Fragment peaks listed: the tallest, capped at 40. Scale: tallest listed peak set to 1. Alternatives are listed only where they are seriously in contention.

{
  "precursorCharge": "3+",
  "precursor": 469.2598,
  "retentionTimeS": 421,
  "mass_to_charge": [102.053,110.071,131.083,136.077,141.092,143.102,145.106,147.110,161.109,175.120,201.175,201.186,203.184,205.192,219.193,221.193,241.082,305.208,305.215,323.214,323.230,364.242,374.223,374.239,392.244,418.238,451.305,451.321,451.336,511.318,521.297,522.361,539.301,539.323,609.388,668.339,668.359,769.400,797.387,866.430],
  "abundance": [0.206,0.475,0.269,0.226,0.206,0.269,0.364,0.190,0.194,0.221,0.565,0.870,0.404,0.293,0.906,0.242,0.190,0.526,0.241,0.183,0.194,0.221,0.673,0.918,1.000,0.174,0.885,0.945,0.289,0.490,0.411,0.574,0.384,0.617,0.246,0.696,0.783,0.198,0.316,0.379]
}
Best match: [+304.2054]-SFEESAK[+304.2054]
Confidence: 0.99
Elemental formula: C48[13C]14H100N14[15N]2O20
Calculated mass: 1404.7710 Da
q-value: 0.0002
Protein: Mitochondrial outer membrane protein porin (Ahy_A10g047731, A0A445B3G3)
Residues: 261-267
Species: Arachis hypogaea
Stretches of unproven order: none
Labelled peaks: cleaved tag = 305.215, b1 = 392.244, y1 = 451.321, a2 = 511.318, b2-H2O = 521.297, y2 = 522.361, b2 = 539.323, y3 = 609.388, b3 = 668.359, b4 = 797.387, b5-H2O = 866.430

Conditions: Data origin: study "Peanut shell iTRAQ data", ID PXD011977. This sample is of Arachis hypogaea origin. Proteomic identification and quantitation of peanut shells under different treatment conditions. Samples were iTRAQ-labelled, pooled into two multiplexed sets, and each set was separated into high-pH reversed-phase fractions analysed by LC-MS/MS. Sample details: run type: fraction series; material: shell; extract: high-pH reversed-phase peptide fraction; itraq channels: mixed treatment conditions. The proteins were cleaved with trypsin. The instrument in this experiment was TripleTOF 5600.